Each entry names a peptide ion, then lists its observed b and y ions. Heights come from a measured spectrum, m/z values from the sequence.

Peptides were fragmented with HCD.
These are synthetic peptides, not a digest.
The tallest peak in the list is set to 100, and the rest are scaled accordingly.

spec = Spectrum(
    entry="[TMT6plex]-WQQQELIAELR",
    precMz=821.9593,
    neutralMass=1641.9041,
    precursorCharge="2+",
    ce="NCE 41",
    data=[(175.12, 85, "y1"), (288.20, 100, "y2"), (416.25, 53, "b1"), (417.25, 11, "y3"), (488.28, 16, "y4"), (544.31, 50, "b2"), (601.37, 11, "y5"), (672.37, 37, "b3"), (714.45, 27, "y6"), (800.43, 30, "b4"), (843.49, 9, "y7"), (929.47, 85, "b5"), (971.55, 14, "y8"), (1042.55, 46, "b6"), (1099.61, 14, "y9"), (1155.64, 11, "b7"), (1226.67, 8, "b8"), (1227.67, 24, "y10"), (1355.72, 4, "b9")]
)

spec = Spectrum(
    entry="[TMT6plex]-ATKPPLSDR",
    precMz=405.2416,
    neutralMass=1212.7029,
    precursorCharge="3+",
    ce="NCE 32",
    data=[(175.12, 42, "y1"), (294.16, 19, "y5++"), (301.21, 7, "b1"), (314.21, 8, "b4++"), (342.69, 30, "y6++"), (377.18, 12, "y3"), (402.26, 7, "b2"), (419.27, 7, "b6++"), (490.26, 13, "y4"), (530.35, 35, "b3"), (587.31, 100, "y5"), (684.37, 30, "y6")]
)

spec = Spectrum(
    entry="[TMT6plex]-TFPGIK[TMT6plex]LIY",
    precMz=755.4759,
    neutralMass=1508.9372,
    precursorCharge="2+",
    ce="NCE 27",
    data=[(331.22, 14, "b1"), (478.29, 33, "b2"), (516.84, 4, "y7++"), (551.85, 10, "b6++"), (590.37, 4, "y8++"), (608.40, 37, "b7++"), (664.94, 100, "b8++"), (745.44, 7, "b5"), (765.51, 7, "y4"), (935.61, 3, "y6"), (1032.67, 49, "y7"), (1179.73, 17, "y8")]
)

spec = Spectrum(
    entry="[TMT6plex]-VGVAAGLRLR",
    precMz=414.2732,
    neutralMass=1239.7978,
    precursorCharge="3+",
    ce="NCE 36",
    data=[(175.12, 77, "y1"), (222.66, 17, "y3++"), (288.20, 26, "y2"), (307.71, 6, "y5++"), (329.24, 13, "b1"), (378.75, 8, "y7++"), (386.26, 67, "b2"), (428.28, 12, "y8++"), (444.30, 7, "y3"), (456.79, 40, "y9++"), (477.31, 18, "b8++"), (485.33, 100, "b3"), (533.85, 8, "b9++"), (556.37, 71, "b4"), (614.41, 11, "y5"), (627.40, 9, "b5"), (684.42, 20, "b6"), (685.45, 12, "y6"), (756.48, 29, "y7"), (797.51, 6, "b7"), (912.57, 15, "y9")]
)

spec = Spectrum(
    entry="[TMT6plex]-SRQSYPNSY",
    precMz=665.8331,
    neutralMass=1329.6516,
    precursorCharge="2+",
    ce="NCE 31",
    data=[(182.08, 15, "y1"), (269.11, 27, "y2"), (317.20, 3, "b1"), (344.70, 11, "b4++"), (383.16, 6, "y3"), (426.23, 42, "b5++"), (473.30, 10, "b2"), (474.76, 34, "b6++"), (480.21, 69, "y4"), (531.78, 100, "b7++"), (575.30, 88, "b8++"), (601.36, 4, "b3"), (688.39, 14, "b4"), (851.46, 54, "b5"), (948.51, 1, "b6"), (1014.46, 3, "y8"), (1062.55, 19, "b7"), (1149.58, 3, "b8")]
)

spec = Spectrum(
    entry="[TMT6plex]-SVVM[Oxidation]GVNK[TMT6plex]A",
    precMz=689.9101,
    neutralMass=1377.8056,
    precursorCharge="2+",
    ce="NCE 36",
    data=[(317.20, 75, "b1"), (416.27, 100, "b2"), (447.31, 21, "y2"), (515.34, 83, "b3"), (561.36, 53, "y3"), (645.39, 21, "b8++"), (660.42, 13, "y4"), (662.37, 12, "b4"), (717.45, 62, "y5"), (719.40, 6, "b5"), (818.46, 8, "b6"), (864.48, 12, "y6"), (932.51, 4, "b7"), (963.55, 11, "y7"), (1062.62, 7, "y8")]
)

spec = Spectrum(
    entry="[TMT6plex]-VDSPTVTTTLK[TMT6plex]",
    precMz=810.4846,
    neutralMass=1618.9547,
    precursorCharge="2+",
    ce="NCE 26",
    data=[(329.24, 23, "b1"), (376.28, 30, "y1"), (444.27, 100, "b2"), (489.36, 10, "y2"), (531.30, 39, "b3"), (590.41, 12, "y3"), (691.46, 9, "y4"), (729.40, 4, "b5"), (792.50, 23, "y5"), (828.47, 20, "b6"), (891.57, 5, "y6"), (929.51, 5, "b7"), (992.62, 7, "y7"), (1089.67, 39, "y8"), (1176.70, 73, "y9"), (1244.69, 14, "b10"), (1291.73, 30, "y10")]
)

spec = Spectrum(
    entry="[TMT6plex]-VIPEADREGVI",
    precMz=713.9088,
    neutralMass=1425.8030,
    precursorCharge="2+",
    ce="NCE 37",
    data=[(231.17, 2, "y2"), (329.24, 78, "b1"), (442.32, 59, "b2"), (493.25, 4, "y9++"), (573.34, 70, "y5"), (668.42, 12, "b4"), (688.36, 5, "y6"), (739.46, 6, "b5"), (759.40, 20, "y7"), (854.48, 26, "b6"), (888.44, 5, "y8"), (985.49, 100, "y9"), (1098.58, 41, "y10"), (1139.63, 11, "b8")]
)

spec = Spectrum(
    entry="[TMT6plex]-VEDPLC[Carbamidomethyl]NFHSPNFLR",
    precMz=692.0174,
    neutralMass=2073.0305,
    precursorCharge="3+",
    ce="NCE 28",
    data=[(175.12, 19, "y1"), (288.20, 3, "y2"), (329.24, 5, "b1"), (435.27, 2, "y3"), (435.73, 23, "y7++"), (458.28, 6, "b2"), (509.27, 6, "y8++"), (566.29, 7, "y9++"), (573.31, 100, "b3"), (670.36, 20, "b4"), (671.33, 31, "b9++"), (702.85, 2, "y11++"), (714.84, 27, "b10++"), (733.40, 67, "y6"), (751.37, 53, "y12++"), (783.45, 31, "b5"), (820.39, 4, "b12++"), (870.46, 30, "y7"), (873.41, 1, "y14++"), (893.92, 3, "b13++"), (943.48, 7, "b6"), (950.47, 3, "b14++"), (1017.53, 6, "y8"), (1057.52, 11, "b7"), (1131.57, 7, "y9"), (1204.59, 11, "b8"), (1291.60, 3, "y10")]
)

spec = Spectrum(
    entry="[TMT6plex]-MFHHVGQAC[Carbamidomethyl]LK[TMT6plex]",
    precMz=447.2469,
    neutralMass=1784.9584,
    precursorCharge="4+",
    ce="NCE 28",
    data=[(245.18, 2, "y2++"), (325.20, 3, "y3++"), (356.19, 10, "b7+++"), (376.28, 100, "y1"), (379.87, 6, "b8+++"), (391.70, 17, "b4++"), (441.24, 17, "b5++"), (469.75, 13, "b6++"), (489.36, 60, "y2"), (508.28, 2, "b2"), (533.78, 62, "b7++"), (569.29, 60, "b8++"), (645.34, 9, "b3"), (649.31, 16, "b9++"), (782.40, 3, "b4")]
)

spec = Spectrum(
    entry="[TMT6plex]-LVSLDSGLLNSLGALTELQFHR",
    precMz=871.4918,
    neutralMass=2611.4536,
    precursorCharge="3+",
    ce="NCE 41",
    data=[(175.12, 25, "y1"), (312.18, 6, "y2"), (343.25, 18, "b1"), (442.32, 20, "b2"), (459.25, 4, "y3"), (529.35, 23, "b3"), (587.30, 6, "y4"), (642.44, 13, "b4"), (700.39, 19, "y5"), (757.47, 34, "b5"), (829.43, 9, "y6"), (844.50, 14, "b6"), (901.52, 100, "b7"), (930.48, 22, "y7"), (1014.60, 54, "b8"), (1043.56, 16, "y8"), (1114.60, 9, "y9"), (1127.69, 11, "b9"), (1171.62, 44, "y10"), (1241.73, 3, "b10"), (1284.71, 10, "y11"), (1371.74, 6, "y12"), (1485.78, 7, "y13")]
)

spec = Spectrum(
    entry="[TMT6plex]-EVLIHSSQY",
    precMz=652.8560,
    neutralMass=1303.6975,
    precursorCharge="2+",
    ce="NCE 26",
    data=[(182.08, 3, "y1"), (310.14, 11, "y2"), (397.17, 4, "y3"), (411.26, 51, "b5++"), (454.77, 57, "b6++"), (458.28, 8, "b2"), (484.20, 7, "y4"), (498.29, 33, "b7++"), (562.32, 100, "b8++"), (571.37, 27, "b3"), (621.26, 24, "y5"), (684.45, 97, "b4"), (734.35, 6, "y6"), (821.51, 55, "b5"), (847.43, 4, "y7"), (908.54, 24, "b6"), (946.50, 3, "y8"), (995.57, 13, "b7")]
)

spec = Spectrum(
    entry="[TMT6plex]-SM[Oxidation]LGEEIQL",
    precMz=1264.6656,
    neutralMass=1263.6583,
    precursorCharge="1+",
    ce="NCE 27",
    data=[(260.16, 1, "y2"), (317.20, 10, "b1"), (464.24, 20, "b2"), (577.32, 28, "b3"), (634.34, 13, "b4"), (763.39, 36, "b5"), (801.44, 3, "y7"), (892.43, 83, "b6"), (948.47, 5, "y8"), (1005.51, 100, "b7"), (1133.57, 71, "b8")]
)